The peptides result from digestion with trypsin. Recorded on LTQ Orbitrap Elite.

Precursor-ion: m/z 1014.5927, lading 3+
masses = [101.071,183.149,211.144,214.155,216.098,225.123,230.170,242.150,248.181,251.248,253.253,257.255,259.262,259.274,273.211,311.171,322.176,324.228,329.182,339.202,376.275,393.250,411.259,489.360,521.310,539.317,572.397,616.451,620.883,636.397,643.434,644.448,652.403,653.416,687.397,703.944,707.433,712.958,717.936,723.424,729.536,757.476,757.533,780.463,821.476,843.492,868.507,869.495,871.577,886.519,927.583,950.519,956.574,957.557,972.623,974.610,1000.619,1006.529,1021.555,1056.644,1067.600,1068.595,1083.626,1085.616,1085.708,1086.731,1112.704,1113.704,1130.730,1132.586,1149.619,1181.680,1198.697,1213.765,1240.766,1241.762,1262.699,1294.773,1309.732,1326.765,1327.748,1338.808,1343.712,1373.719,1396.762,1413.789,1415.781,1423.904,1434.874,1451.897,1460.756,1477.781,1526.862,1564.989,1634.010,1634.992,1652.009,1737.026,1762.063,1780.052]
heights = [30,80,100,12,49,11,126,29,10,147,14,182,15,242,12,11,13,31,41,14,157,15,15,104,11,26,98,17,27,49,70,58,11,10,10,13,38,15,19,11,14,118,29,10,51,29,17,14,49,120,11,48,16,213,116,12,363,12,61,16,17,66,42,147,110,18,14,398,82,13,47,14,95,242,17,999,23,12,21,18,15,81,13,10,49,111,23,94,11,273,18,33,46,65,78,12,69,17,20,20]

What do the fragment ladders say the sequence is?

Precursor: m/z 1014.5927; charge: 3+; neutral mass: 3040.756 Da.

y series, read from the C-terminus, starting from water plus a proton (19.018):
y1 376.275: +357.257 = K(+229.16)
y2 489.360: +113.085 = L/I
y3 636.397: +147.037 = M(+15.99)
y4 707.433: +71.036 = A
y5 821.476: +114.043 = N
y6 950.519: +129.043 = E
y7 1021.555: +71.036 = A
y8 1149.619: +128.064 = Q
y9 1262.699: +113.080 = L/I
y11 1477.781: +215.082 = a gap that may be N + T, or Q + S (this step gives no order)
The whole peptide (MH+) lies 1563.98 above the last y ion, matching a gap (residues unknown)

b ladder, starting at 1.007 for a proton, read from the N-terminus:
b2 644.448: +643.441 = a gap that may be G + K(+229.16), after taking off the terminal +229.16 (this step gives no order)
b3 757.533: +113.085 = L/I
b4 871.577: +114.044 = N
b5 1000.619: +129.042 = E
b6 1113.704: +113.085 = L/I
b7 1241.762: +128.058 = Q
b8 1338.808: +97.046 = P
b9 1451.897: +113.089 = L/I
b10 1564.989: +113.092 = L/I
b11 1652.009: +87.020 = S

The complement of y 1262.699 lies 128.06 from b 1652.009: Q

These steps get as far as (643.441 Da)LNELQPLLSQLQAENAM[Oxidation]LK[TMT6plex], leaving the gaps open. Mass does not tell L from I, so L stands for either.

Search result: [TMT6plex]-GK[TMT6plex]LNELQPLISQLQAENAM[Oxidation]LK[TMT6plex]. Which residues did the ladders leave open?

[TMT6plex]-GK[TMT6plex] accounts for the 643.441 gap (calc. 643.442).
Its calculated mass is 3040.756 Da, and the precursor gives 3040.756.

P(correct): 99%
Explained peaks:
376.28 → y1
489.36 → y2
636.40 → y3
707.43 → y4
821.48 → y5
950.52 → y6
1021.56 → y7
1149.62 → y8
1262.70 → y9
1477.78 → y11
644.45 → b2
757.53 → b3
871.58 → b4
1000.62 → b5
1113.70 → b6
1241.76 → b7
1338.81 → b8
1451.90 → b9
1564.99 → b10
1652.01 → b11
572.40 → y3-CH4SO
643.43 → y4-CH4SO
757.48 → y5-CH4SO
886.52 → y6-CH4SO
957.56 → y7-CH4SO
1085.62 → y8-CH4SO
1132.59 → y8-NH3
1198.70 → y9-CH4SO
1326.77 → y10-CH4SO
1373.72 → y10-NH3
1413.79 → y11-CH4SO
1460.76 → y11-NH3
1434.87 → b9-NH3
717.94 → b9-NH3 2+
1634.01 → b11-H2O
1634.99 → b11-NH3
1762.06 → b12-H2O
616.45 → a2
729.54 → a3
972.62 → a5
1085.71 → a6
1213.77 → a7
1423.90 → a9
183.15 → internal PL-CO
211.14 → internal PL
214.16 → internal LQ-CO
216.10 → internal SQ
242.15 → internal LQ
311.17 → internal ISQ-H2O
324.23 → internal PLI
329.18 → internal ISQ
339.20 → internal LQP
411.26 → internal PLIS
539.32 → internal PLISQ
652.40 → internal PLISQL
101.07 → Imm-Q
230.17 → tag ion